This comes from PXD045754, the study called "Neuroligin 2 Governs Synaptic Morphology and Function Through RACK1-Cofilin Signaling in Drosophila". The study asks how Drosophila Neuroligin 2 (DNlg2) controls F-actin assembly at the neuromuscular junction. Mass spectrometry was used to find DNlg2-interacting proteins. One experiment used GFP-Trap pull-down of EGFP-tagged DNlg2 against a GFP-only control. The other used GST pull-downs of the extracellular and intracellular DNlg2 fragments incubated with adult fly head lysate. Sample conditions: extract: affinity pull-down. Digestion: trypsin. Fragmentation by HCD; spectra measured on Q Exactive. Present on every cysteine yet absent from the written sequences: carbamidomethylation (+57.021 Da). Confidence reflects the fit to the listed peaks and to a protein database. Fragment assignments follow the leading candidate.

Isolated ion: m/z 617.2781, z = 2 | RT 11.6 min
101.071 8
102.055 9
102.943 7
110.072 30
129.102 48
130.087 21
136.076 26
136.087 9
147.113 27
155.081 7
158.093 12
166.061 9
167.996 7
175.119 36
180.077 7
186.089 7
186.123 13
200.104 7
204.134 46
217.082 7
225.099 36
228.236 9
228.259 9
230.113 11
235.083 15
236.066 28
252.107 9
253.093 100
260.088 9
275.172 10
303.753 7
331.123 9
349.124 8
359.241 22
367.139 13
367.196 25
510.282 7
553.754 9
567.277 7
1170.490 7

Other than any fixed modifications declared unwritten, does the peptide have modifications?
No, there is none to report.

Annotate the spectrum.
immonium Q at 101.07 | immonium E at 102.06 | immonium H at 110.07 | y1-H2O at 129.10 | y1-NH3 at 130.09 | immonium Y at 136.08 | y1 at 147.11 | internal NA-CO at 158.09 | internal NA at 186.09 | y2-H2O at 186.12 | internal QA at 200.10 | y2 at 204.13 | a2 at 225.10 | internal TQ at 230.11 | b2-H2O at 235.08 | internal HN at 252.11 | b2 at 253.09 | b3-H2O at 349.12 | b3 at 367.14 | y3 at 367.20 | y5 at 567.28

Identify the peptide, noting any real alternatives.
1) DHNATQAEYGK (high)

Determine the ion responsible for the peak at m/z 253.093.
The ion at m/z 253.093 is b2, corresponding to the first 2 residues (DH), charge 1+.

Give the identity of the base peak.
The peak at m/z 253.093 comes from b2, that is, the first 2 residues (DH), charge 1+.